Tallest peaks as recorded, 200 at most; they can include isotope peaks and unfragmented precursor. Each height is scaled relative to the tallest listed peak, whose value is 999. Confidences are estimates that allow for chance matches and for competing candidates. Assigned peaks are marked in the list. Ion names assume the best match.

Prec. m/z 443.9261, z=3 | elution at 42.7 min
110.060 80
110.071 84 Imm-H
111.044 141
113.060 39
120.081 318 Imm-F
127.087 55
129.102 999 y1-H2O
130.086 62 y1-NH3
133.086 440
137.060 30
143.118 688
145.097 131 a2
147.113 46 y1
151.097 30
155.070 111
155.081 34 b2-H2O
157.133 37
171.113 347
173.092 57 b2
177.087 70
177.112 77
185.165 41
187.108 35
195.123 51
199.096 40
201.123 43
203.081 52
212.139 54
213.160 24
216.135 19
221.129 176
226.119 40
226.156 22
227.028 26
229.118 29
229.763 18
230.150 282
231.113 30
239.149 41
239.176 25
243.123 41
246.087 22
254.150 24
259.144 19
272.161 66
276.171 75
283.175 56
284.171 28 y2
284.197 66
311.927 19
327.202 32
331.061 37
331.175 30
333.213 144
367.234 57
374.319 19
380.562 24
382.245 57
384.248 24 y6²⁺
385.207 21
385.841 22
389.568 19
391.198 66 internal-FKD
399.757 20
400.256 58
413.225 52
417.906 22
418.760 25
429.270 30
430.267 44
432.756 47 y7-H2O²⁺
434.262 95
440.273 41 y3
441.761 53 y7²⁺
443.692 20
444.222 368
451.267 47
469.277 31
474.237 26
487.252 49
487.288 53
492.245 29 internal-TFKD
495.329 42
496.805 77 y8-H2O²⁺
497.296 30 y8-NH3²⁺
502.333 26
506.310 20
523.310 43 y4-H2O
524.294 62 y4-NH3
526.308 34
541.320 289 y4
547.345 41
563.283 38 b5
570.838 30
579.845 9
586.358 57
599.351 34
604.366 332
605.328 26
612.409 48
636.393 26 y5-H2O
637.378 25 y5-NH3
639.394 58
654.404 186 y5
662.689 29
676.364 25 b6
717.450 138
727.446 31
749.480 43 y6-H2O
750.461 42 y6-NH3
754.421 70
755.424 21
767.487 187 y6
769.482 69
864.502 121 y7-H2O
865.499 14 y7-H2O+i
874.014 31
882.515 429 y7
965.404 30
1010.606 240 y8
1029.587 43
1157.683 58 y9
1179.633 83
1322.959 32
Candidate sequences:
#1 ATFKDLLTRHK (prob. 99%)
Modified residues: none; Molecular formula: C60H100N18O16; Theoretical neutral mass: 1328.7565 Da; Share of listed intensity explained: 38%; Backbone bonds with an ion: 9 of 10; Stretches of unproven order: A1-T2

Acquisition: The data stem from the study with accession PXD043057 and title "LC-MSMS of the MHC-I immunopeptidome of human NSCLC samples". This sample is of Homo sapiens origin. Conditions of this sample: material: lung tumor tissue; clinical group: non-small cell lung carcinoma; extract: MHC class I immunoprecipitation (W6/32), eluted peptides. Digestion: none; peptides measured without protease treatment. Measurements were performed with orbitrap as the instrument.